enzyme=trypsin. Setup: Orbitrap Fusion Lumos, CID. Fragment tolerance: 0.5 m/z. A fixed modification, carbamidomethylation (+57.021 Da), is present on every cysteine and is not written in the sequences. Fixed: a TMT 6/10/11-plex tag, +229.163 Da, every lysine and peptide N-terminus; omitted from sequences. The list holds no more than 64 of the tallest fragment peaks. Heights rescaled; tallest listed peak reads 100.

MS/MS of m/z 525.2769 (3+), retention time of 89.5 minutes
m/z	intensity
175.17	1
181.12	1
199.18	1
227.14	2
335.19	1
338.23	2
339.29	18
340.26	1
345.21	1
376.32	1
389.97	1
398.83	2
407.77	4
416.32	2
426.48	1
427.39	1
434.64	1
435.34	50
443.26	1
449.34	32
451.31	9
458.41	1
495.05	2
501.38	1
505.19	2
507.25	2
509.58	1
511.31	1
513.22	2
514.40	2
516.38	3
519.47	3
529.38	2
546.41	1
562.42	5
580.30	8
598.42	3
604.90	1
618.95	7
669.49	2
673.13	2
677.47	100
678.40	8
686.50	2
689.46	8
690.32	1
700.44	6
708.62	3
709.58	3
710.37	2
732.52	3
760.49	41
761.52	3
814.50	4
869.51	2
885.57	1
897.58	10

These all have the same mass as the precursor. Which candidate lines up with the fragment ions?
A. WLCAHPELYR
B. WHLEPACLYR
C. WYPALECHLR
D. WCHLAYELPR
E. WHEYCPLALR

Candidate A, WLCAHPELYR. Matches among the b and y ions: 19 for A, 9 for B, 4 for C, 8 for D and 4 for E.

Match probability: 99%
Annotated peaks: y5 at 677.47, b4 at 760.49, b5++ at 449.34, y5++ at 339.29, b5 at 897.58, y3 at 451.31, y4 at 580.30, b3 at 689.46, y5 iso1 at 678.40, b8++ at 618.95, b9++ at 700.44, y6++ at 407.77, y6 at 814.50, b4 iso1 at 761.52, parent-H2O+++ at 519.47, a4 at 732.52, y6-H2O++ at 398.83, b3 iso1 at 690.32